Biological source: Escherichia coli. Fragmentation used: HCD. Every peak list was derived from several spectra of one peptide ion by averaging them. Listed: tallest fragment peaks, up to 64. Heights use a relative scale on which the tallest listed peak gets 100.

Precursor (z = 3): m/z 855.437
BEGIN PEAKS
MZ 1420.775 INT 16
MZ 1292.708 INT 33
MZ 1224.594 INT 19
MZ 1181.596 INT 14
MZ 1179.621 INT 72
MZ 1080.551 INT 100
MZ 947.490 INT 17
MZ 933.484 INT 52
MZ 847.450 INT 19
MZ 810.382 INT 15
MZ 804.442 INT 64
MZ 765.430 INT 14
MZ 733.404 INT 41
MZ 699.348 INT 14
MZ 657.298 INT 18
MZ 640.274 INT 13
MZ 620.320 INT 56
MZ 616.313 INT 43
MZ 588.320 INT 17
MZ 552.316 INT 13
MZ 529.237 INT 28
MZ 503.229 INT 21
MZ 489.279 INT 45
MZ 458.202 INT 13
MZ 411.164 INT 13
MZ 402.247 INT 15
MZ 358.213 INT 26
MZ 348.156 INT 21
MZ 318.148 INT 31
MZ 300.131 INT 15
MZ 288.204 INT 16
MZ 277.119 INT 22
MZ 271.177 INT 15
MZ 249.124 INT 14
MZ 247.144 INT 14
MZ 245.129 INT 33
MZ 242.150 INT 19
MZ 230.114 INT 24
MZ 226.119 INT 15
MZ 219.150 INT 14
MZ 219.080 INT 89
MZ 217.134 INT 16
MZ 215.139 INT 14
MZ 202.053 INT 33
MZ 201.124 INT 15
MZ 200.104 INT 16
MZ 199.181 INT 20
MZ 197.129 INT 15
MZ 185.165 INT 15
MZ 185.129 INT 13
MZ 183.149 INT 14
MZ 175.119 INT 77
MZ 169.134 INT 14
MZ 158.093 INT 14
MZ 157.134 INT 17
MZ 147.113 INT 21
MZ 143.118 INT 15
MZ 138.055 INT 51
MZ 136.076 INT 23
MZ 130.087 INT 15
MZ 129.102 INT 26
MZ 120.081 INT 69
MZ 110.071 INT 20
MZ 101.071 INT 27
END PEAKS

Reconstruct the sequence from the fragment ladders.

The precursor has m/z 855.437 and charge 3+, which gives a neutral mass of 2563.289 Da.

y series read C-terminus first; origin at water plus a proton (19.018):
y1 175.119: +156.101 = R
y2 288.204: +113.085 = L/I
y3 402.247: +114.043 = N
y4 489.279: +87.032 = S
y5 620.320: +131.041 = M
y6 733.404: +113.084 = L/I
y7 804.442: +71.038 = A
y8 933.484: +129.042 = E
y9 1080.551: +147.067 = F
y10 1179.621: +99.070 = V
y11 1292.708: +113.087 = L/I
y12 1420.775: +128.067 = Q
Delta (MH+ - last y): 1143.52 = unidentified residues

Stepping through the b ions from the N-terminus, beginning from a proton (1.007):
b2 219.080: +218.073 = a gap, perhaps A + M(+15.99), or M + S
b3 318.148: +99.068 = V
b5 503.229: +185.081 = a gap, perhaps A + N, or G + Q
b6 616.313: +113.084 = L/I

The complement of y 1420.775 lies 528.22 from b 616.313: unidentified residues

Together the steps give [218.073 Da]V[185.081 Da]L[528.22 Da]QLVFEALMSNLR, with each open stretch written as its mass. Mass does not tell L from I, so L stands for either.

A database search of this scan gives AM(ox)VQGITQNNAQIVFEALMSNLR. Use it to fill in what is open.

218.073 = AM(ox) (calculated 218.073)
185.081 = QG (calculated 185.080)
528.22 = TQNNA (calculated 528.229)
Whole peptide: calculated 2563.289 Da, measured 2563.289.

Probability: 99%
Ions assigned:
1080.551 y9+
219.080 b2+
175.119 y1+
1179.621 y10+
120.081 F immonium
804.442 y7+
620.320 y5+
933.484 y8+
489.279 y4+
616.313 b6+
733.404 y6+
1292.708 y11+
245.129 internal-LM
318.148 b3+
101.071 Q immonium
230.114 internal-TQ
277.119 internal-FE
503.229 b5+
348.156 internal-FEA
242.150 internal-QI
157.134 internal-AL-CO
588.320 a6+
288.204 y2+
1420.775 y12+
217.134 internal-LM-CO
200.104 internal-AQ
271.177 y2-NH3+
197.129 internal-IT-H2O
300.131 internal-NNA
402.247 y3+
158.093 y1-NH3+
215.139 internal-IT
219.150 internal-VF-CO
699.348 b7-H2O+
247.144 internal-VF
249.124 internal-FE-CO
552.316 b6-CH4SO+
185.129 internal-AL
458.202 internal-TQNN